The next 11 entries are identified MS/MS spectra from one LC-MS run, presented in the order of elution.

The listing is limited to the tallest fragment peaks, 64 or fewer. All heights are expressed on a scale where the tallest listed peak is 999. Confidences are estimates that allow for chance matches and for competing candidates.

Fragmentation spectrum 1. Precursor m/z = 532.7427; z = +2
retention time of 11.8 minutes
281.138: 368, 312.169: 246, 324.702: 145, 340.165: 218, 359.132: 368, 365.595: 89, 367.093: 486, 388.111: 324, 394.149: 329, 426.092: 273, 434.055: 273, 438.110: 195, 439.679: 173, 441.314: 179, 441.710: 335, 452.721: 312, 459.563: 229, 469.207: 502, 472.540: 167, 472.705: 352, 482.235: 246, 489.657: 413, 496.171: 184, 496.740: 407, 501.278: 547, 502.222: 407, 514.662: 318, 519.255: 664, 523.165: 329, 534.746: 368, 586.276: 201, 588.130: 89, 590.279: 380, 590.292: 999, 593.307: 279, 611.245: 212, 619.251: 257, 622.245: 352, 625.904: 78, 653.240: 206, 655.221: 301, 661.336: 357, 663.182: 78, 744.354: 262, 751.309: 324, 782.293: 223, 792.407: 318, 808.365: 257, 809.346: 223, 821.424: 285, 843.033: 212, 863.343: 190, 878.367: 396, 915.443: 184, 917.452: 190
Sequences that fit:
- GAQM[Oxidation]AADAASR: 90%
Molecular formula: C40H69N15O17S
Error: -0.8 ppm
Share of listed intensity explained: 18%
Backbone bonds with an ion: 4 of 10
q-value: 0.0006
Residues the ladder does not order: G1-Q3, D7-R11
What each peak is:
281.138: 368 unknown, 312.169: 246 unknown, 324.702: 145 unknown, 340.165: 218 unknown, 359.132: 368 unknown, 365.595: 89 unknown, 367.093: 486 unknown, 388.111: 324 unknown, 394.149: 329 unknown, 426.092: 273 unknown, 434.055: 273 unknown, 438.110: 195 unknown, 439.679: 173 unknown, 441.314: 179 unknown, 441.710: 335 unknown, 452.721: 312 unknown, 459.563: 229 unknown, 469.207: 502 unknown, 472.540: 167 unknown, 472.705: 352 unknown, 482.235: 246 b6-CH4SO, 489.657: 413 unknown, 496.171: 184 unknown, 496.740: 407 unknown, 501.278: 547 unknown, 502.222: 407 y5-NH3, 514.662: 318 unknown, 519.255: 664 y5, 523.165: 329 unknown, 534.746: 368 unknown, 586.276: 201 unknown, 588.130: 89 unknown, 590.279: 380 unknown, 590.292: 999 y6, 593.307: 279 unknown, 611.245: 212 unknown, 619.251: 257 unknown, 622.245: 352 unknown, 625.904: 78 unknown, 653.240: 206 unknown, 655.221: 301 unknown, 661.336: 357 y7, 663.182: 78 unknown, 744.354: 262 unknown, 751.309: 324 unknown, 782.293: 223 unknown, 792.407: 318 unknown, 808.365: 257 y8, 809.346: 223 unknown, 821.424: 285 unknown, 843.033: 212 unknown, 863.343: 190 unknown, 878.367: 396 unknown, 915.443: 184 unknown, 917.452: 190 unknown

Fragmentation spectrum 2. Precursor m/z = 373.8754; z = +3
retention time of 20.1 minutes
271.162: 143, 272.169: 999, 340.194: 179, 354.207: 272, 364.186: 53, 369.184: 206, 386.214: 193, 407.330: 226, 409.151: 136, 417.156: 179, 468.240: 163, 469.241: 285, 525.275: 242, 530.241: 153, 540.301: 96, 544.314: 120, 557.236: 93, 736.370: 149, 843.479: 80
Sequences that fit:
- LYSQIKDPR: 90%
Molecular formula: C50H82N14O15
Error: -3.6 ppm
Share of listed intensity explained: 34%
Backbone bonds with an ion: 3 of 8
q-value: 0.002
Residues the ladder does not order: L1-Y2, Q4-D7, P8-R9
What each peak is:
271.162: 143 unknown, 272.169: 999 y2, 340.194: 179 unknown, 354.207: 272 unknown, 364.186: 53 b3, 369.184: 206 y3-H2O, 386.214: 193 unknown, 407.330: 226 unknown, 409.151: 136 unknown, 417.156: 179 unknown, 468.240: 163 unknown, 469.241: 285 unknown, 525.275: 242 unknown, 530.241: 153 unknown, 540.301: 96 unknown, 544.314: 120 unknown, 557.236: 93 unknown, 736.370: 149 unknown, 843.479: 80 y7

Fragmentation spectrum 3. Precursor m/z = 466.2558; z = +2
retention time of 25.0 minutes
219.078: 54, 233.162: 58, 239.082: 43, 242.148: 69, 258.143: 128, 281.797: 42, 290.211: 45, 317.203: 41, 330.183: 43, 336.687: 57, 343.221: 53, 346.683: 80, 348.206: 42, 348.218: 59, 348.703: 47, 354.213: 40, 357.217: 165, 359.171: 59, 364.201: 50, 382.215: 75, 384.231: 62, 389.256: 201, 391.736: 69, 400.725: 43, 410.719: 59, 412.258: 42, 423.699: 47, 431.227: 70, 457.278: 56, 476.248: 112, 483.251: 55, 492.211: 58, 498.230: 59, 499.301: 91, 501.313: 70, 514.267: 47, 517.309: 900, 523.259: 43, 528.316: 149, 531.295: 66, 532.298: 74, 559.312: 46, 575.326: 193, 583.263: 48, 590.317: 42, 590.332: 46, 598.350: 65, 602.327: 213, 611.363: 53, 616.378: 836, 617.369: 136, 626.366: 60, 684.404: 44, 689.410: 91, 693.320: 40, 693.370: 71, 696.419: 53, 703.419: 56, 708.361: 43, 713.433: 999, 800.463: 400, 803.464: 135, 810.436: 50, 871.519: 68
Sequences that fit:
- MSPVQTLR: 99%
Molecular formula: C39H70N12O12S
Error: +1.5 ppm
Share of listed intensity explained: 52%
Backbone bonds with an ion: 5 of 7
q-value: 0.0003
Residues the ladder does not order: T6-R8
What each peak is:
219.078: 54 b2, 233.162: 58 unknown, 239.082: 43 unknown, 242.148: 69 unknown, 258.143: 128 unknown, 281.797: 42 unknown, 290.211: 45 unknown, 317.203: 41 unknown, 330.183: 43 unknown, 336.687: 57 unknown, 343.221: 53 unknown, 346.683: 80 unknown, 348.206: 42 unknown, 348.218: 59 y6-H2O^2+, 348.703: 47 y6-NH3^2+, 354.213: 40 unknown, 357.217: 165 y6^2+, 359.171: 59 unknown, 364.201: 50 unknown, 382.215: 75 unknown, 384.231: 62 unknown, 389.256: 201 y3, 391.736: 69 y7-H2O^2+, 400.725: 43 unknown, 410.719: 59 unknown, 412.258: 42 unknown, 423.699: 47 unknown, 431.227: 70 unknown, 457.278: 56 unknown, 476.248: 112 unknown, 483.251: 55 unknown, 492.211: 58 unknown, 498.230: 59 unknown, 499.301: 91 y4-H2O, 501.313: 70 unknown, 514.267: 47 unknown, 517.309: 900 y4, 523.259: 43 unknown, 528.316: 149 unknown, 531.295: 66 unknown, 532.298: 74 unknown, 559.312: 46 unknown, 575.326: 193 unknown, 583.263: 48 unknown, 590.317: 42 unknown, 590.332: 46 unknown, 598.350: 65 unknown, 602.327: 213 unknown, 611.363: 53 unknown, 616.378: 836 y5, 617.369: 136 unknown, 626.366: 60 unknown, 684.404: 44 unknown, 689.410: 91 unknown, 693.320: 40 unknown, 693.370: 71 unknown, 696.419: 53 unknown, 703.419: 56 unknown, 708.361: 43 unknown, 713.433: 999 y6, 800.463: 400 y7, 803.464: 135 unknown, 810.436: 50 unknown, 871.519: 68 unknown

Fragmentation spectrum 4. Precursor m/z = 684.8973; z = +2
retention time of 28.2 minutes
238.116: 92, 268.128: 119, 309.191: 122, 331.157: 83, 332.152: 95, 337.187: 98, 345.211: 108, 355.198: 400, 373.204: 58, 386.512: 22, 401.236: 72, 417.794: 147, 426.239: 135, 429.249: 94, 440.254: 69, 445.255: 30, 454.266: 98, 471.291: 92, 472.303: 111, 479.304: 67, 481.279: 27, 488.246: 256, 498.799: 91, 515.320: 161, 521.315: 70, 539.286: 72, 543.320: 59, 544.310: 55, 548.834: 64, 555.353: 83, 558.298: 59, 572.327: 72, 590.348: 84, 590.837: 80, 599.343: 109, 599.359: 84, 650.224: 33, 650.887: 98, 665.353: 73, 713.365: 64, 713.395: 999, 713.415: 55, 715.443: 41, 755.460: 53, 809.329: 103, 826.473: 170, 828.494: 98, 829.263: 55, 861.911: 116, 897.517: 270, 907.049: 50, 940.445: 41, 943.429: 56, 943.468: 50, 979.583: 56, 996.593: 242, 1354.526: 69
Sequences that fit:
- ATTVVALPKPTDR: 90%
Molecular formula: C60H105N17O19
Error: +2.0 ppm
Share of listed intensity explained: 48%
Backbone bonds with an ion: 5 of 12
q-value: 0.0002
Residues the ladder does not order: A1-V4, P8-K9, P10-R13
What each peak is:
238.116: 92 unknown, 268.128: 119 unknown, 309.191: 122 unknown, 331.157: 83 unknown, 332.152: 95 unknown, 337.187: 98 unknown, 345.211: 108 unknown, 355.198: 400 b4-H2O, 373.204: 58 b4, 386.512: 22 unknown, 401.236: 72 unknown, 417.794: 147 unknown, 426.239: 135 unknown, 429.249: 94 unknown, 440.254: 69 y8-H2O^2+, 445.255: 30 unknown, 454.266: 98 b5-H2O, 471.291: 92 unknown, 472.303: 111 unknown, 479.304: 67 unknown, 481.279: 27 unknown, 488.246: 256 y4, 498.799: 91 y9^2+, 515.320: 161 a6, 521.315: 70 unknown, 539.286: 72 PKPTD internal, 543.320: 59 b6, 544.310: 55 unknown, 548.834: 64 unknown, 555.353: 83 unknown, 558.298: 59 unknown, 572.327: 72 unknown, 590.348: 84 y11-NH3^2+, 590.837: 80 unknown, 599.343: 109 unknown, 599.359: 84 unknown, 650.224: 33 unknown, 650.887: 98 unknown, 665.353: 73 unknown, 713.365: 64 unknown, 713.395: 999 y6, 713.415: 55 unknown, 715.443: 41 unknown, 755.460: 53 unknown, 809.329: 103 unknown, 826.473: 170 y7, 828.494: 98 unknown, 829.263: 55 unknown, 861.911: 116 unknown, 897.517: 270 y8, 907.049: 50 unknown, 940.445: 41 unknown, 943.429: 56 unknown, 943.468: 50 unknown, 979.583: 56 unknown, 996.593: 242 y9, 1354.526: 69 unknown

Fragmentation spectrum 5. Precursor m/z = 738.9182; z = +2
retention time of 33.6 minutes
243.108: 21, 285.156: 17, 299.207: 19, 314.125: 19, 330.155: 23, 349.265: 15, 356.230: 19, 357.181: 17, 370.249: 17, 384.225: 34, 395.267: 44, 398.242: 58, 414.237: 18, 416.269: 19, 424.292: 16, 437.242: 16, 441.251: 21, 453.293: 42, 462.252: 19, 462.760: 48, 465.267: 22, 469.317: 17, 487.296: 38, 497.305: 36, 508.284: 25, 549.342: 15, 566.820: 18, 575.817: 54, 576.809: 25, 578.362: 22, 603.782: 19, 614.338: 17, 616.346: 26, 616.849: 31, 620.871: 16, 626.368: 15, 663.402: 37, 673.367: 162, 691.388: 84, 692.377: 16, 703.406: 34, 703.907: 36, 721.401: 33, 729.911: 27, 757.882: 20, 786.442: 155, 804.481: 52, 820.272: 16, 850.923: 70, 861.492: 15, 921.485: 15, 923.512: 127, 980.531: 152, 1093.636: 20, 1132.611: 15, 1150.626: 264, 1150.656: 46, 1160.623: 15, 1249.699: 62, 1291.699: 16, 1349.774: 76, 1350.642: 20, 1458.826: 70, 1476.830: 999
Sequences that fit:
- AGVVGLGHIGEAVAAR: 99%
Molecular formula: C64H109N21O19
Error: +0.7 ppm
Share of listed intensity explained: 70%
Backbone bonds with an ion: 12 of 15
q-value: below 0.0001
Residues the ladder does not order: G2-V3, A14-R16
What each peak is:
243.108: 21 unknown, 285.156: 17 unknown, 299.207: 19 unknown, 314.125: 19 unknown, 330.155: 23 unknown, 349.265: 15 unknown, 356.230: 19 a5, 357.181: 17 unknown, 370.249: 17 unknown, 384.225: 34 b5, 395.267: 44 unknown, 398.242: 58 unknown, 414.237: 18 unknown, 416.269: 19 y4, 424.292: 16 unknown, 437.242: 16 unknown, 441.251: 21 unknown, 453.293: 42 unknown, 462.252: 19 y9^2+, 462.760: 48 unknown, 465.267: 22 unknown, 469.317: 17 unknown, 487.296: 38 y5, 497.305: 36 b6, 508.284: 25 unknown, 549.342: 15 unknown, 566.820: 18 y12-H2O^2+, 575.817: 54 y12^2+, 576.809: 25 unknown, 578.362: 22 unknown, 603.782: 19 unknown, 614.338: 17 unknown, 616.346: 26 y6, 616.849: 31 y13-NH3^2+, 620.871: 16 unknown, 626.368: 15 unknown, 663.402: 37 unknown, 673.367: 162 y7, 691.388: 84 b8, 692.377: 16 unknown, 703.406: 34 y15^2+, 703.907: 36 y15^2+ iso1, 721.401: 33 unknown, 729.911: 27 p-H2O^2+, 757.882: 20 unknown, 786.442: 155 y8, 804.481: 52 b9, 820.272: 16 unknown, 850.923: 70 unknown, 861.492: 15 b10, 921.485: 15 unknown, 923.512: 127 y9, 980.531: 152 y10, 1093.636: 20 unknown, 1132.611: 15 y12-H2O, 1150.626: 264 y12, 1150.656: 46 unknown, 1160.623: 15 b13, 1249.699: 62 y13, 1291.699: 16 unknown, 1349.774: 76 unknown, 1350.642: 20 unknown, 1458.826: 70 unknown, 1476.830: 999 p

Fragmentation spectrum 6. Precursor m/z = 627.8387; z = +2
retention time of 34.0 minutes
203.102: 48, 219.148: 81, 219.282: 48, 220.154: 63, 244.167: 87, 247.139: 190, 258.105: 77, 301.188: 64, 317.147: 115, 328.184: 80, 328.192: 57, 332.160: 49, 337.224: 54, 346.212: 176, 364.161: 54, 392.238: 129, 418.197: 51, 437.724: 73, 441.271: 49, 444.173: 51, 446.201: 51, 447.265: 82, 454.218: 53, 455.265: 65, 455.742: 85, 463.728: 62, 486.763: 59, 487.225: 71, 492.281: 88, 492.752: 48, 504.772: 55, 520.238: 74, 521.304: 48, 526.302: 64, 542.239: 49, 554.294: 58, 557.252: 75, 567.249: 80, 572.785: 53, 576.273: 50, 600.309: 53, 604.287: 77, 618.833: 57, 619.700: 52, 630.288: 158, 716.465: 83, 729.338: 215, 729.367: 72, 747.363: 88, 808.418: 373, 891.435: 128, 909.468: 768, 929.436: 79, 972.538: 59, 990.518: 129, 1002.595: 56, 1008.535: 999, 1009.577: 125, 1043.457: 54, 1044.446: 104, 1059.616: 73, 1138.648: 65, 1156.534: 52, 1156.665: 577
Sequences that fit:
- FVVTTNTTFPK: 99%
Molecular formula: C59H91N13O17
Error: -2.2 ppm
Share of listed intensity explained: 40%
Backbone bonds with an ion: 5 of 10
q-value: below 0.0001
Residues the ladder does not order: F1-V2, T5-T7, T8-F9, P10-K11
What each peak is:
203.102: 48 TT internal, 219.148: 81 a2, 219.282: 48 unknown, 220.154: 63 unknown, 244.167: 87 y2, 247.139: 190 unknown, 258.105: 77 unknown, 301.188: 64 unknown, 317.147: 115 TTN internal, 328.184: 80 unknown, 328.192: 57 unknown, 332.160: 49 unknown, 337.224: 54 unknown, 346.212: 176 b3, 364.161: 54 unknown, 392.238: 129 unknown, 418.197: 51 unknown, 437.724: 73 unknown, 441.271: 49 unknown, 444.173: 51 unknown, 446.201: 51 unknown, 447.265: 82 unknown, 454.218: 53 unknown, 455.265: 65 unknown, 455.742: 85 unknown, 463.728: 62 unknown, 486.763: 59 unknown, 487.225: 71 unknown, 492.281: 88 y4, 492.752: 48 unknown, 504.772: 55 y9^2+, 520.238: 74 unknown, 521.304: 48 unknown, 526.302: 64 unknown, 542.239: 49 unknown, 554.294: 58 unknown, 557.252: 75 unknown, 567.249: 80 unknown, 572.785: 53 unknown, 576.273: 50 unknown, 600.309: 53 unknown, 604.287: 77 unknown, 618.833: 57 p-H2O^2+, 619.700: 52 unknown, 630.288: 158 unknown, 716.465: 83 unknown, 729.338: 215 unknown, 729.367: 72 unknown, 747.363: 88 unknown, 808.418: 373 y7, 891.435: 128 unknown, 909.468: 768 y8, 929.436: 79 unknown, 972.538: 59 unknown, 990.518: 129 y9-H2O, 1002.595: 56 unknown, 1008.535: 999 y9, 1009.577: 125 unknown, 1043.457: 54 unknown, 1044.446: 104 unknown, 1059.616: 73 unknown, 1138.648: 65 unknown, 1156.534: 52 unknown, 1156.665: 577 unknown

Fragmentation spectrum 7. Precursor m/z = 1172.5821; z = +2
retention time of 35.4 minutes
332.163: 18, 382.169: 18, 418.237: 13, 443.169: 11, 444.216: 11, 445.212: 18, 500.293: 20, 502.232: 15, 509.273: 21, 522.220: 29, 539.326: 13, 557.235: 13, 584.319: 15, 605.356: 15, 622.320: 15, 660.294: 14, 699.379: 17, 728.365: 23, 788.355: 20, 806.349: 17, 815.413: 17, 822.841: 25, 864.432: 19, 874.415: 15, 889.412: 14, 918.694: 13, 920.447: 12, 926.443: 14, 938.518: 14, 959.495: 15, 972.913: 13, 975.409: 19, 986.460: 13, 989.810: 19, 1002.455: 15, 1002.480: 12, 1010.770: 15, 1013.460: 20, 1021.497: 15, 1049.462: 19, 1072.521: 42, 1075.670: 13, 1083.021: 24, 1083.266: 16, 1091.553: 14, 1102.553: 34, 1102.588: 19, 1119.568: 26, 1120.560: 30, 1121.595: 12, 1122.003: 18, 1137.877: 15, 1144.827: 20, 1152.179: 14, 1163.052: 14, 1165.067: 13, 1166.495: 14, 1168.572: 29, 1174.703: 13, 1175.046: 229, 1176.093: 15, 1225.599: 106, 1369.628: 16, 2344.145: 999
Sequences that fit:
- TVGGEGGTFTLVGPGQASSGPNPTR: 90%
Molecular formula: C99H158N30O36
Error: +1.8 ppm
Share of listed intensity explained: 13%
Backbone bonds with an ion: 7 of 24
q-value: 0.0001
Residues the ladder does not order: T1-V2, G3-E5, G6-V12, P14-A17, S19-G20, P21-R25
What each peak is:
332.163: 18 unknown, 382.169: 18 unknown, 418.237: 13 unknown, 443.169: 11 unknown, 444.216: 11 b5, 445.212: 18 unknown, 500.293: 20 unknown, 502.232: 15 unknown, 509.273: 21 unknown, 522.220: 29 unknown, 539.326: 13 unknown, 557.235: 13 unknown, 584.319: 15 y5, 605.356: 15 unknown, 622.320: 15 unknown, 660.294: 14 unknown, 699.379: 17 unknown, 728.365: 23 y7, 788.355: 20 b9-H2O, 806.349: 17 unknown, 815.413: 17 y8, 822.841: 25 unknown, 864.432: 19 unknown, 874.415: 15 unknown, 889.412: 14 b10-H2O, 918.694: 13 unknown, 920.447: 12 unknown, 926.443: 14 unknown, 938.518: 14 unknown, 959.495: 15 unknown, 972.913: 13 unknown, 975.409: 19 unknown, 986.460: 13 unknown, 989.810: 19 unknown, 1002.455: 15 unknown, 1002.480: 12 b11-H2O, 1010.770: 15 unknown, 1013.460: 20 unknown, 1021.497: 15 unknown, 1049.462: 19 unknown, 1072.521: 42 y23^2+, 1075.670: 13 unknown, 1083.021: 24 unknown, 1083.266: 16 unknown, 1091.553: 14 unknown, 1102.553: 34 unknown, 1102.588: 19 unknown, 1119.568: 26 b12, 1120.560: 30 unknown, 1121.595: 12 unknown, 1122.003: 18 unknown, 1137.877: 15 unknown, 1144.827: 20 unknown, 1152.179: 14 unknown, 1163.052: 14 unknown, 1165.067: 13 unknown, 1166.495: 14 unknown, 1168.572: 29 y12, 1174.703: 13 unknown, 1175.046: 229 unknown, 1176.093: 15 unknown, 1225.599: 106 y13, 1369.628: 16 unknown, 2344.145: 999 unknown

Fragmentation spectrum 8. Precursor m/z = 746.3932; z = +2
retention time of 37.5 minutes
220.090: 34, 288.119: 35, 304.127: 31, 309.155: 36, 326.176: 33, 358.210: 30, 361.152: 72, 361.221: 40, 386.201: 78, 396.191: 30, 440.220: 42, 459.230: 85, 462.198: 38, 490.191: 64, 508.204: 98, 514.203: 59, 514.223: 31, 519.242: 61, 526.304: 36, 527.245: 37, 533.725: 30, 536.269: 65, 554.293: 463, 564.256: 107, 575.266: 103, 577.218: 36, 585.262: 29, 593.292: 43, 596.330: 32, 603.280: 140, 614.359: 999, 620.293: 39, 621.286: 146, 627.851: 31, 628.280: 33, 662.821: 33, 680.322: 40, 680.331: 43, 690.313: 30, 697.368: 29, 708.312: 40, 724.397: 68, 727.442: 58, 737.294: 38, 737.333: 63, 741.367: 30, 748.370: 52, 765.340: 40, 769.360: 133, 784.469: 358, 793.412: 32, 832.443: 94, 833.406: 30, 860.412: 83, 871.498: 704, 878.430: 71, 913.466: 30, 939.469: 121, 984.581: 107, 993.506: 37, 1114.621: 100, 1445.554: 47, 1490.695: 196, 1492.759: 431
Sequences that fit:
- GYSAELSGLPGVSVR: 90%
Molecular formula: C65H106N18O22
Error: -0.7 ppm
Share of listed intensity explained: 49%
Backbone bonds with an ion: 6 of 14
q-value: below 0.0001
Residues the ladder does not order: G1-E5, P10-V12, S13-R15
What each peak is:
220.090: 34 unknown, 288.119: 35 SAE internal, 304.127: 31 unknown, 309.155: 36 unknown, 326.176: 33 unknown, 358.210: 30 unknown, 361.152: 72 b4-H2O, 361.221: 40 y3, 386.201: 78 unknown, 396.191: 30 unknown, 440.220: 42 unknown, 459.230: 85 unknown, 462.198: 38 unknown, 490.191: 64 b5-H2O, 508.204: 98 b5, 514.203: 59 unknown, 514.223: 31 unknown, 519.242: 61 unknown, 526.304: 36 unknown, 527.245: 37 unknown, 533.725: 30 unknown, 536.269: 65 unknown, 554.293: 463 unknown, 564.256: 107 unknown, 575.266: 103 unknown, 577.218: 36 unknown, 585.262: 29 unknown, 593.292: 43 a6, 596.330: 32 unknown, 603.280: 140 b6-H2O, 614.359: 999 y6, 620.293: 39 unknown, 621.286: 146 b6, 627.851: 31 unknown, 628.280: 33 unknown, 662.821: 33 unknown, 680.322: 40 a7, 680.331: 43 unknown, 690.313: 30 b7-H2O, 697.368: 29 unknown, 708.312: 40 b7, 724.397: 68 unknown, 727.442: 58 y7, 737.294: 38 unknown, 737.333: 63 unknown, 741.367: 30 unknown, 748.370: 52 unknown, 765.340: 40 b8, 769.360: 133 unknown, 784.469: 358 y8, 793.412: 32 unknown, 832.443: 94 unknown, 833.406: 30 unknown, 860.412: 83 b9-H2O, 871.498: 704 y9, 878.430: 71 b9, 913.466: 30 unknown, 939.469: 121 unknown, 984.581: 107 y10, 993.506: 37 unknown, 1114.621: 100 unknown, 1445.554: 47 unknown, 1490.695: 196 unknown, 1492.759: 431 unknown

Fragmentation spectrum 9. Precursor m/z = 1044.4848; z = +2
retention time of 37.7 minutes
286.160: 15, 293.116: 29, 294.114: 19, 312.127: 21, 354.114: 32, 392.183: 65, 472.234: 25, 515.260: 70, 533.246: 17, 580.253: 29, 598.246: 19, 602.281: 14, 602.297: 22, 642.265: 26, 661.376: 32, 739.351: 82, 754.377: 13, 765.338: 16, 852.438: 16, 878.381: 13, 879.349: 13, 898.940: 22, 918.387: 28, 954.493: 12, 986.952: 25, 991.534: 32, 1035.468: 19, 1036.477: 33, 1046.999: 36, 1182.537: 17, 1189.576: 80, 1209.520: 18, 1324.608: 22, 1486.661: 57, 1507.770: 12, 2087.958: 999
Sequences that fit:
- EYVWWDGAQTLHSPADGR: 90%
Molecular formula: C94H130N26O29
Error: +2.6 ppm
Share of listed intensity explained: 72%
Backbone bonds with an ion: 7 of 17
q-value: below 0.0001
Residues the ladder does not order: E1-Y2, D6-T10, P14-R18
What each peak is:
286.160: 15 unknown, 293.116: 29 b2, 294.114: 19 unknown, 312.127: 21 unknown, 354.114: 32 unknown, 392.183: 65 b3, 472.234: 25 VWW internal, 515.260: 70 y5, 533.246: 17 unknown, 580.253: 29 unknown, 598.246: 19 unknown, 602.281: 14 unknown, 602.297: 22 y6, 642.265: 26 unknown, 661.376: 32 unknown, 739.351: 82 y7, 754.377: 13 unknown, 765.338: 16 unknown, 852.438: 16 y8, 878.381: 13 unknown, 879.349: 13 unknown, 898.940: 22 unknown, 918.387: 28 b7-H2O, 954.493: 12 unknown, 986.952: 25 unknown, 991.534: 32 unknown, 1035.468: 19 p-H2O^2+, 1036.477: 33 unknown, 1046.999: 36 unknown, 1182.537: 17 unknown, 1189.576: 80 unknown, 1209.520: 18 unknown, 1324.608: 22 y13, 1486.661: 57 b12, 1507.770: 12 unknown, 2087.958: 999 p

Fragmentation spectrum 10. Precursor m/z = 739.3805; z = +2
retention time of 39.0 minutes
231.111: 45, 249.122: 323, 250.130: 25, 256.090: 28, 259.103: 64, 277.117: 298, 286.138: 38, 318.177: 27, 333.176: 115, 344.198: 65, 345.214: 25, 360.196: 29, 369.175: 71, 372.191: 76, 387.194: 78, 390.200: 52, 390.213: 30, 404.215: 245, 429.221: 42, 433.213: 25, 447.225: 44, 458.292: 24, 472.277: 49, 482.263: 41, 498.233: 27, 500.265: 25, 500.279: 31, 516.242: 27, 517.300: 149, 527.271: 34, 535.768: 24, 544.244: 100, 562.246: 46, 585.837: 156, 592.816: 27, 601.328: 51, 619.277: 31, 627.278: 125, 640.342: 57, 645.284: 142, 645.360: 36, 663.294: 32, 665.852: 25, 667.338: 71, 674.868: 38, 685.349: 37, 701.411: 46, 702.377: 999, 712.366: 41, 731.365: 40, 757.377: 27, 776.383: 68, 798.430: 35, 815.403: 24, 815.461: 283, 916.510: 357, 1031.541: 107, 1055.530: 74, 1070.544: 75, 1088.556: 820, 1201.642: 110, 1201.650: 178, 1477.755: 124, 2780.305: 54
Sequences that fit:
- EFLGDTIGQIAGEK: 99%
Molecular formula: C65H104N16O23
Error: +0.3 ppm
Share of listed intensity explained: 77%
Backbone bonds with an ion: 11 of 13
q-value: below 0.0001
Residues the ladder does not order: G12-K14
What each peak is:
231.111: 45 unknown, 249.122: 323 a2, 250.130: 25 unknown, 256.090: 28 unknown, 259.103: 64 b2-H2O, 277.117: 298 b2, 286.138: 38 LGD internal, 318.177: 27 unknown, 333.176: 115 y3, 344.198: 65 unknown, 345.214: 25 unknown, 360.196: 29 unknown, 369.175: 71 unknown, 372.191: 76 b3-H2O, 387.194: 78 y4-NH3, 390.200: 52 b3, 390.213: 30 unknown, 404.215: 245 y4, 429.221: 42 b4-H2O, 433.213: 25 unknown, 447.225: 44 b4, 458.292: 24 unknown, 472.277: 49 unknown, 482.263: 41 unknown, 498.233: 27 unknown, 500.265: 25 y5-NH3, 500.279: 31 unknown, 516.242: 27 unknown, 517.300: 149 y5, 527.271: 34 unknown, 535.768: 24 y11-H2O^2+, 544.244: 100 b5-H2O, 562.246: 46 b5, 585.837: 156 unknown, 592.816: 27 y12-NH3^2+, 601.328: 51 y12^2+, 619.277: 31 unknown, 627.278: 125 unknown, 640.342: 57 unknown, 645.284: 142 b6-H2O, 645.360: 36 y6, 663.294: 32 b6, 665.852: 25 y13-H2O^2+, 667.338: 71 unknown, 674.868: 38 y13^2+, 685.349: 37 y7-NH3, 701.411: 46 unknown, 702.377: 999 y7, 712.366: 41 unknown, 731.365: 40 unknown, 757.377: 27 unknown, 776.383: 68 b7, 798.430: 35 y8-NH3, 815.403: 24 b8-H2O, 815.461: 283 y8, 916.510: 357 y9, 1031.541: 107 y10, 1055.530: 74 unknown, 1070.544: 75 y11-H2O, 1088.556: 820 y11, 1201.642: 110 y12, 1201.650: 178 unknown, 1477.755: 124 p, 2780.305: 54 unknown

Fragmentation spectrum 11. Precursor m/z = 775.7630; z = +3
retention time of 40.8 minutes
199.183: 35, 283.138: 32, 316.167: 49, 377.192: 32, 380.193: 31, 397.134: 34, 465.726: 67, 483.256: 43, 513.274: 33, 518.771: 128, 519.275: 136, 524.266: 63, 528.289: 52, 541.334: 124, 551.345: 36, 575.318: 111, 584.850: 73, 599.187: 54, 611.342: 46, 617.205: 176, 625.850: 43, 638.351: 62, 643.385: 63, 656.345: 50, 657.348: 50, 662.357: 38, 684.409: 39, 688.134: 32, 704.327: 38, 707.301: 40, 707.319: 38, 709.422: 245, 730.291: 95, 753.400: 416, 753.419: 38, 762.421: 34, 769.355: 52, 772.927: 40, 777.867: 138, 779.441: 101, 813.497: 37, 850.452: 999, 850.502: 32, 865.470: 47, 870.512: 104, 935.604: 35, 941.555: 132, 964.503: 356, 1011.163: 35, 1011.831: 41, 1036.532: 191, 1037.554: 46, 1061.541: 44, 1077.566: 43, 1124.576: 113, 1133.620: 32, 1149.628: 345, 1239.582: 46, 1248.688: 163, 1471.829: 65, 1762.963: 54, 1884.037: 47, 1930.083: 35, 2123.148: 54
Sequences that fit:
- IAAGQAGPLGEALVLNPPGAGPQAR: 90%
Molecular formula: C102H169N31O31
Error: +3.0 ppm
Share of listed intensity explained: 47%
Backbone bonds with an ion: 9 of 24
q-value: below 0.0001
Residues the ladder does not order: I1-L9, G10-A12, G19-A20, G21-R25
What each peak is:
199.183: 35 unknown, 283.138: 32 GPQ internal, 316.167: 49 unknown, 377.192: 32 unknown, 380.193: 31 PPGAG internal, 397.134: 34 unknown, 465.726: 67 unknown, 483.256: 43 unknown, 513.274: 33 unknown, 518.771: 128 unknown, 519.275: 136 unknown, 524.266: 63 unknown, 528.289: 52 y5, 541.334: 124 unknown, 551.345: 36 unknown, 575.318: 111 unknown, 584.850: 73 unknown, 599.187: 54 unknown, 611.342: 46 unknown, 617.205: 176 unknown, 625.850: 43 unknown, 638.351: 62 unknown, 643.385: 63 unknown, 656.345: 50 y7, 657.348: 50 unknown, 662.357: 38 unknown, 684.409: 39 unknown, 688.134: 32 unknown, 704.327: 38 unknown, 707.301: 40 unknown, 707.319: 38 unknown, 709.422: 245 unknown, 730.291: 95 unknown, 753.400: 416 y8, 753.419: 38 unknown, 762.421: 34 b9-NH3, 769.355: 52 unknown, 772.927: 40 unknown, 777.867: 138 unknown, 779.441: 101 b9, 813.497: 37 unknown, 850.452: 999 y9, 850.502: 32 unknown, 865.470: 47 unknown, 870.512: 104 unknown, 935.604: 35 unknown, 941.555: 132 unknown, 964.503: 356 y10, 1011.163: 35 unknown, 1011.831: 41 unknown, 1036.532: 191 b12, 1037.554: 46 unknown, 1061.541: 44 unknown, 1077.566: 43 y11, 1124.576: 113 unknown, 1133.620: 32 unknown, 1149.628: 345 b13, 1239.582: 46 unknown, 1248.688: 163 b14, 1471.829: 65 unknown, 1762.963: 54 unknown, 1884.037: 47 unknown, 1930.083: 35 unknown, 2123.148: 54 y23-H2O

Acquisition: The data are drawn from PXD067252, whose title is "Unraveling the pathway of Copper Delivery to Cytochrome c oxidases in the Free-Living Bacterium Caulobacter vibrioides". Organism: Caulobacter vibrioides NA1000. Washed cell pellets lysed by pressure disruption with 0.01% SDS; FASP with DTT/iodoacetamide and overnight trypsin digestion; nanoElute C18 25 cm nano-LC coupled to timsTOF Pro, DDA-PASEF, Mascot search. Experimental condition: strain: NA1000; material: whole cells. Cleaved with trypsin. Run on timsTOF Pro.